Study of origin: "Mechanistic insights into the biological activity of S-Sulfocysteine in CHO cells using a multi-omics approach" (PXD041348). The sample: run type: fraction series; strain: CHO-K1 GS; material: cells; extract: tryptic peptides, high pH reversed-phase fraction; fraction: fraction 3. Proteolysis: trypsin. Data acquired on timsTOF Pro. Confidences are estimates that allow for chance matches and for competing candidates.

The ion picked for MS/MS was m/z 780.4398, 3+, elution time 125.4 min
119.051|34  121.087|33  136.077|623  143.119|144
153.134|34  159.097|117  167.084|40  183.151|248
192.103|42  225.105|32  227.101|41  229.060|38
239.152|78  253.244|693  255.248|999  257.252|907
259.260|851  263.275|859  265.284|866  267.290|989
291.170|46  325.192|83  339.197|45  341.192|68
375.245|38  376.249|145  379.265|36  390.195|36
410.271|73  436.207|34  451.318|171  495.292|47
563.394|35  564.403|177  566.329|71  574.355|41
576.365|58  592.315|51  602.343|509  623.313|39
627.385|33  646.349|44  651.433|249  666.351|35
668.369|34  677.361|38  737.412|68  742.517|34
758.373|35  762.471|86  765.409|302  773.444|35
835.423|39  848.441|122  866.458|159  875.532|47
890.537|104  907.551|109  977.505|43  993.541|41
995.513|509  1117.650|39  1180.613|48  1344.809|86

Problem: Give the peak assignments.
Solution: {"imm(Y)": 136.077, "b3": 602.343, "b4": 765.409, "y3": 651.433, "y2": 564.403, "y1": 451.318, "b5": 866.458, "b1": 376.249, "b5-H2O": 848.441, "y5": 907.551, "y10": 1344.809, "y4-NH3": 762.471, "int. PLGGLQ": 566.329, "a4": 737.412, "a3": 574.355, "y8-NH3": 1117.650}

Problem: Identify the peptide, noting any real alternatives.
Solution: [TMTpro]-APEYTEPLGGLQQSLK[TMTpro]
Confidence: near certain, 99%
Not ruled out: n/a

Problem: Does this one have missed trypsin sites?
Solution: No site was missed.

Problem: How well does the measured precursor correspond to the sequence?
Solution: Theory gives m/z 780.4416; the error is then -2.3 ppm.

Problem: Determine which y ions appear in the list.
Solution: y1, y2, y3, y5 and y10.

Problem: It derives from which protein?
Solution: Breast cancer metastasis-suppressor 1 (Brms1, G3I2H9), residues 98 to 113.